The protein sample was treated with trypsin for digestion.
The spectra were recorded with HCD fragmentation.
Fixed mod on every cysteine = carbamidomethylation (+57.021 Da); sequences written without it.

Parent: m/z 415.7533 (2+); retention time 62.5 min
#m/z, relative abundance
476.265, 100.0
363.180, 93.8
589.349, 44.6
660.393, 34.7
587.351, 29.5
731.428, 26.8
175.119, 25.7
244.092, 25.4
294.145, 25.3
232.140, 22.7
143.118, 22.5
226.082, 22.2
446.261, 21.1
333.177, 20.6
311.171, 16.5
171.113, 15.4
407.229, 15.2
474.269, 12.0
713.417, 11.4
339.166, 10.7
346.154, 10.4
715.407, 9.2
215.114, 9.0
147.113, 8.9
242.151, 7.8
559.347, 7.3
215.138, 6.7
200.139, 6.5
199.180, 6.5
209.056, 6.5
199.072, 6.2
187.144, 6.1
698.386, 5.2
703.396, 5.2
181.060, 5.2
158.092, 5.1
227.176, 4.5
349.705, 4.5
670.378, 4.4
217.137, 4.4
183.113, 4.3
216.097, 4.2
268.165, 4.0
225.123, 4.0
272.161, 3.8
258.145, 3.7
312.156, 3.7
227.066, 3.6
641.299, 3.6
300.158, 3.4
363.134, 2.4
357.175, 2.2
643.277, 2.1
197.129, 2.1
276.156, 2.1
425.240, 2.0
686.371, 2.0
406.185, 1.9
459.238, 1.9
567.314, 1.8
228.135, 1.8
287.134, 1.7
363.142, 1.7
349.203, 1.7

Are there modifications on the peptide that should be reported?
No, none.

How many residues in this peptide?
Its length is 8 residues.

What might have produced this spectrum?
VATLLGEK
Estimated confidence: 0.99

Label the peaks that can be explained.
{"a(2)": 143.118, "y(1)": 147.113, "b(2)": 171.113, "y(2)-H2O": 258.145, "b(3)": 272.161, "y(2)": 276.156, "internal LGE": 300.158, "y(3)": 333.177, "y(4)": 446.261, "y(5)": 559.347, "y(6)": 660.393, "y(7)-H2O": 713.417, "y(7)": 731.428}

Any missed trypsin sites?
Zero.

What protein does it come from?
Lytic murein transglycosylase (B9G79_05735, A0A1Z3N6K7, Bdellovibrio bacteriovorus), residues 664 to 671.